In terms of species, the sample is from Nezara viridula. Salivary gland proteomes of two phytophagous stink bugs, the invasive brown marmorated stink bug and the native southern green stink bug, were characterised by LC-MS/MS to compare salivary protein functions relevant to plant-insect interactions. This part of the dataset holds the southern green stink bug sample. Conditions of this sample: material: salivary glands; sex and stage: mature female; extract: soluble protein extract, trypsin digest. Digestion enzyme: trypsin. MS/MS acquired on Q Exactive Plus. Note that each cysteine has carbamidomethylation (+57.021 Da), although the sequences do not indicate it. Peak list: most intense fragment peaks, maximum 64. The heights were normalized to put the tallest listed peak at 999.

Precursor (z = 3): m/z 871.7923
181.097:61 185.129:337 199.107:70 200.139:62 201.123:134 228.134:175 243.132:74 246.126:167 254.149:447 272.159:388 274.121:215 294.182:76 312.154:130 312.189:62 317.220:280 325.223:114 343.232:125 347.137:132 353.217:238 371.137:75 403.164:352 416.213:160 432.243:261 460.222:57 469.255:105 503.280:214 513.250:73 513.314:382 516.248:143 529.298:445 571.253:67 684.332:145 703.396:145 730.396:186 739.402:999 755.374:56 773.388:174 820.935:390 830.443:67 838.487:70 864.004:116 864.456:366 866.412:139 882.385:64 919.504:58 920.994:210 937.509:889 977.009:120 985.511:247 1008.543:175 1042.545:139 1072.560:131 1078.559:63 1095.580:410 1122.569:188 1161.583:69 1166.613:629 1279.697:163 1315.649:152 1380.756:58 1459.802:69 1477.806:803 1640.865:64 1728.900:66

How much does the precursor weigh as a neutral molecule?
The calculation (m/z − 1.00728) × 3 returns 2612.355 Da.

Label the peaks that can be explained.
mz,ion
317.220,y3 +GLK
432.243,y4 +N(deam)
503.280,y5 +A
703.396,y7 +SI
937.509,y9 +PH
469.255,y9 2+
1008.543,y10 +A
1095.580,y11 +S
1166.613,y12 +A
1279.697,y13 +I
1380.756,y14 +T
1477.806,y15 +P
739.402,y15 2+
1640.865,y16 +Y
820.935,y16 2+
864.456,y17 2+ +S
920.994,y18 2+ +I
985.511,y19 2+ +E
185.129,b2 +LA
272.159,b3 +S
773.388,b7
919.504,y9-H2O
1078.559,y11-NH3
1459.802,y15-H2O
730.396,y15-H2O 2+
977.009,y19-NH3 2+
254.149,b3-H2O
353.217,b4-H2O
513.250,b5-H2O
755.374,b7-H2O
181.097,int(PT-H2O)
199.107,int(PT)
201.123,int(IS)
243.132,int(LE)
246.126,int(CL-CO)
274.121,int(CL)
294.182,int(PTI-H2O)
312.189,int(PTI)
347.137,int(SVC)
403.164,int(CLE)
460.222,int(SVCL)
516.248,int(CLEI)

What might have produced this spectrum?
LASVCLEISYPTIASAPHSIAN(deam)GLK
Confidence: 99%
Could also be: none found

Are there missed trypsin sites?
Zero missed sites.

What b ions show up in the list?
b2, b3 and b7.

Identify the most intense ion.
m/z: 739.402 | Ion: y15 2+ | Description: the last 15 residues (PTIASAPHSIANGLK), charge 2+